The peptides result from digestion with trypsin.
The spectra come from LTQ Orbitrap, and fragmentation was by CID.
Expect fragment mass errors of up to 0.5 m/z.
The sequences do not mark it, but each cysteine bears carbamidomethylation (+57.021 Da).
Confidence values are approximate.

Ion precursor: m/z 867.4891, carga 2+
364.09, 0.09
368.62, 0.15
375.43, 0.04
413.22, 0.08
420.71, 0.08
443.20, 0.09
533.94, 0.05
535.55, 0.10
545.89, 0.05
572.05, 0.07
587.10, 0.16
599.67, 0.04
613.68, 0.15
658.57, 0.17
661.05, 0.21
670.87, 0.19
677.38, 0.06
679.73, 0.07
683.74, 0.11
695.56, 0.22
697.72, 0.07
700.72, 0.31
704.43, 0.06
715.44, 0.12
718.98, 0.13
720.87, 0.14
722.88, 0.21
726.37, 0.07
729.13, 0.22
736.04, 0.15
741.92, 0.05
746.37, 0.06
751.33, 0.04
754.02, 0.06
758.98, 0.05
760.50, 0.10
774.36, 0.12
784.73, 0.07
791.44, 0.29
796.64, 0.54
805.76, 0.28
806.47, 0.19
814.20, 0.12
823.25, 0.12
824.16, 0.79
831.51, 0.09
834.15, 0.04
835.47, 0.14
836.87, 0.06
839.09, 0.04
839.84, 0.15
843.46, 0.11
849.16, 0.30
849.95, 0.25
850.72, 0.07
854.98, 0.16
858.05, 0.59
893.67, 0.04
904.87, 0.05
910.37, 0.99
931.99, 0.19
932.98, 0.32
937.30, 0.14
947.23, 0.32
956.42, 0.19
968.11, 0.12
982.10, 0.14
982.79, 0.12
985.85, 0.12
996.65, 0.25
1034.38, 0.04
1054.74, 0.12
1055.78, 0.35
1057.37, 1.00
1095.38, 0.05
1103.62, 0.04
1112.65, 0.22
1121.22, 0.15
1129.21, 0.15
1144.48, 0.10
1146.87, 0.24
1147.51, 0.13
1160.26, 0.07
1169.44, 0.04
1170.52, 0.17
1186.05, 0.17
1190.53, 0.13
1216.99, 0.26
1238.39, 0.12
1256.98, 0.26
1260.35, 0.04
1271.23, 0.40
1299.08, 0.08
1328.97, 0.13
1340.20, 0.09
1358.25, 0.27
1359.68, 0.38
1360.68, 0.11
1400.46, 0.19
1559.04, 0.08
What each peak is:
y5+: 587.10
y8+: 910.37
y9+: 1057.37
y10+: 1170.52
y12+: 1400.46
y12++: 700.72
b6+: 677.38
b7+: 824.16
b9+: 1034.38
b10+: 1147.51
b11+: 1260.35
b5-H2O+: 545.89
p-H2O++: 858.05
Peptide call: YVAETLM(ox)PLILDLAR
Probability: 0.99
Modifications: oxidation on M7; Molecular formula: C79H132N18O23S; Explained intensity: 26%; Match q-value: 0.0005; Measured neutral mass: 1732.964 Da; Order taken from the database: Y1-A3, E4-T5, P8-L9, D12-R15